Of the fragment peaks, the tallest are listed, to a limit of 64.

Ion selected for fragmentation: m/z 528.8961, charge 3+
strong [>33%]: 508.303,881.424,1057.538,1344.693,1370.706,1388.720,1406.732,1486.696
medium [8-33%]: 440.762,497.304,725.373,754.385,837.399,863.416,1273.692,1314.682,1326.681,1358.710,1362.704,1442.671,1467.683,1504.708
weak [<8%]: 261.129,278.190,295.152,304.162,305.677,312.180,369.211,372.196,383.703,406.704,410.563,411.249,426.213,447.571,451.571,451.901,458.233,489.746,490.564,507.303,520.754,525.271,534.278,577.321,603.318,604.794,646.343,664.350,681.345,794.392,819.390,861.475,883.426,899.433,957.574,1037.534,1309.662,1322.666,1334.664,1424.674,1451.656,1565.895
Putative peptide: DR(+6)TS(ph)R(+6)DSS(ph)PVMR(+6) (45%); DR(+6)T(ph)SR(+6)DSS(ph)PVMR(+6) (35%); DR(+6)TSR(+6)DS(ph)S(ph)PVMR(+6) (10%)
Protein match: Retinoblastoma-like protein 2 (RBL2, Q08999)
Neutral mass: 1583.666 Da
What each peak is for the leading candidate:
261.13: b2-NH3
295.15: y2-NH3
305.68: b5-H3PO4++
312.18: y2
406.70: b7-H3PO4++
411.25: y3
508.30: y4
577.32: y5-H3PO4
664.35: y6-H3PO4
725.37: b6-H3PO4
1451.66: y11-H2O

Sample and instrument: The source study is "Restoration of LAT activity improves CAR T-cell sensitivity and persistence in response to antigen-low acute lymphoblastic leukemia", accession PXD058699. Origin (species): Homo sapiens. Digestion protease: trypsin. Instrument of acquisition: Q Exactive HF-X. Fragments with a clear isotope pattern were recalculated as singly charged ions.